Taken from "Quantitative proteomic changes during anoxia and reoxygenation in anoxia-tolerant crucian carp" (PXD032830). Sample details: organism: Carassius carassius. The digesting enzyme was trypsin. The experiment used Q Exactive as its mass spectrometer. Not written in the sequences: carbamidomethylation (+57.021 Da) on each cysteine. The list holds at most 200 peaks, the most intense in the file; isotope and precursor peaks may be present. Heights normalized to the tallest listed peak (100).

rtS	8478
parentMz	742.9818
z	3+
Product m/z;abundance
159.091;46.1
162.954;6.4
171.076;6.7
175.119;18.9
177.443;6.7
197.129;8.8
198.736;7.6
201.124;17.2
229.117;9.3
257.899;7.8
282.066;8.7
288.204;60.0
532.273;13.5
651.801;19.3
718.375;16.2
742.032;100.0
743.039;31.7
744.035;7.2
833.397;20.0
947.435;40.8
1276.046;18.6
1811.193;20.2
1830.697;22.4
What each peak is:
- 175.119: y1+
- 288.204: y2+
- 532.273: y4+
- 718.375: y6+
- 833.397: y7+
- 201.124: int. SL
- 229.117: int. ID
Sequence: NDCEASLIDMMNDSVEDLR [fairly high, 90%]
PTMs: only the fixed ones
Precursor mass error: -0.1 ppm
Intensity explained: 30%
Backbone bonds with an ion: 5 of 18
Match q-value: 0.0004
Precursor neutral mass: 2225.924 Da